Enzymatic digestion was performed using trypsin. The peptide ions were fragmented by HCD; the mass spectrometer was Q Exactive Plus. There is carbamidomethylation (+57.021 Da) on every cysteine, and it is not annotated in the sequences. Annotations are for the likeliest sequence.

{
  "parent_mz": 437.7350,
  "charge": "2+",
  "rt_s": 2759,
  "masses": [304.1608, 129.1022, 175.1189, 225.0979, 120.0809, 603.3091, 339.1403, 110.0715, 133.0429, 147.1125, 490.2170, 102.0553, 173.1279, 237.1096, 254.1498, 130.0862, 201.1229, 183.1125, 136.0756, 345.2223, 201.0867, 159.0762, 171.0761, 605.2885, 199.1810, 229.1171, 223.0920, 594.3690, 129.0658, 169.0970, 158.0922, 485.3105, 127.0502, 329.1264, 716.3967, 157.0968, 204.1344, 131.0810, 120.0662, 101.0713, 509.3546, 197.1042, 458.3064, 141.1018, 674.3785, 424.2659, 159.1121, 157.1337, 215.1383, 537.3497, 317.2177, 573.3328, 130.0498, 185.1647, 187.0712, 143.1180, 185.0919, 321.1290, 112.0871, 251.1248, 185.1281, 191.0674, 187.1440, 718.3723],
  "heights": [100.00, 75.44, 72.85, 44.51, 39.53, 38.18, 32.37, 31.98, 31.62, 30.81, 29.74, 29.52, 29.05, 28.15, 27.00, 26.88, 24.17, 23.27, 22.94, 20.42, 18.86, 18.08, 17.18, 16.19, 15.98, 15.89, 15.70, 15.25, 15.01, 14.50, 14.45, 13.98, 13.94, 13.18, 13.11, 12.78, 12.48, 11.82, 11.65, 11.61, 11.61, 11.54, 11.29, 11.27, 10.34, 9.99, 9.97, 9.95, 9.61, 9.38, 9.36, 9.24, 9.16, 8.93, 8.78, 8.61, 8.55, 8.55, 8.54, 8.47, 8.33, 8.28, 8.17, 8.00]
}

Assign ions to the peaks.
y1 175.1189
y2 304.1608
y5 603.3091
y6 716.3967
b2 159.0762
y1-NH3 158.0922
b3-H2O 254.1498
a2 131.0810
immonium E 102.0553
immonium R-NH3 112.0871

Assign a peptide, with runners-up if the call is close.
ASLLADER
Reliability: 98%
Other candidates: none

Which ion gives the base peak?
For m/z 304.1608, the assignment is y2: the last 2 residues (ER), charge 1+.

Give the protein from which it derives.
Protein phosphatase 2C 56 (ABI1, P49597), residues 379 to 386 (not unique: other genes encoding it, 1).

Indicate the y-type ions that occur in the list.
y1, y2, y5 and y6.